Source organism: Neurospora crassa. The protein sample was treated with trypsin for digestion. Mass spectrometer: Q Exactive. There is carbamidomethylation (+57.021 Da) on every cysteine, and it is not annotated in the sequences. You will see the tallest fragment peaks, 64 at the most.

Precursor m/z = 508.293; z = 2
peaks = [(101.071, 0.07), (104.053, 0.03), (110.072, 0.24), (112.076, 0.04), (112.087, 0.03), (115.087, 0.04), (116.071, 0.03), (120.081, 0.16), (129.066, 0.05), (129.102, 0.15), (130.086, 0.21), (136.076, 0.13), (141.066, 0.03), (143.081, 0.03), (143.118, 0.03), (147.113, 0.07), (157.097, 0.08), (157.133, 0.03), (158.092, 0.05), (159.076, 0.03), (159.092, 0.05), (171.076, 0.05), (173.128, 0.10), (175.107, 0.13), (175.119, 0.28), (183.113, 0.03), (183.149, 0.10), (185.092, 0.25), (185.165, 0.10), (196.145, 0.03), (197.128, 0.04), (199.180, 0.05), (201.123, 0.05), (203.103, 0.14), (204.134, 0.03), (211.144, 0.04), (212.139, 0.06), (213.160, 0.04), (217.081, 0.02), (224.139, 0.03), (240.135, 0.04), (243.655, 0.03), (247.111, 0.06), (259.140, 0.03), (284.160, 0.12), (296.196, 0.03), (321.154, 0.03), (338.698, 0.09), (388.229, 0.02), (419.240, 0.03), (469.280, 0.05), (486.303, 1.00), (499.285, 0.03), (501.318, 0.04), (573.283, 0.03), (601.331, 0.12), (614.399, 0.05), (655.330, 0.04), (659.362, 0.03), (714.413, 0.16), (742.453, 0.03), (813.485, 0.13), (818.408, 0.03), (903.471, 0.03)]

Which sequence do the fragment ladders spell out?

The precursor appears at m/z 508.293 with charge 2+; its neutral mass is 1014.571 Da.

y series read C-terminus first; origin at water plus a proton (19.018):
y1 175.119: +156.101 = R
y ion 486.303: +311.184 = an unassigned stretch
y ion 601.331: +115.028 = D
y ion 714.413: +113.082 = L/I
y ion 813.485: +99.072 = V
Interval from the last y ion to the full peptide (MH+): 202.09 = a gap (could be A + M, or T + T, in either order)

What the steps support is <gap 202.09>VLD<gap 311.184>R; they leave the rest open. Any L could be I.

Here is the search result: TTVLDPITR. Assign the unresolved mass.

Gap 202.09 -> TT (202.095)
Gap 311.184 -> PIT (311.185)
The whole peptide comes to 1014.571 Da, against 1014.571 measured.

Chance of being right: 0.99
Fragment matches: y1 +R 175.119, y4 +PIT 486.303, y4(2+) 243.655, y5 +D 601.331, y6 +L 714.413, y7 +V 813.485, b2 +TT 203.103, y1-NH3 158.092, y2-NH3 259.140, y4-NH3 469.280, b2-H2O 185.092, b3-H2O 284.160, a2 175.107, precursor-H2O(2+) 499.285, TV-CO internal 173.128, TV-H2O internal 183.113, PI-CO internal 183.149, VL-CO internal 185.165, TV internal 201.123, PI internal 211.144, VL internal 213.160, Imm-R-NH3 112.087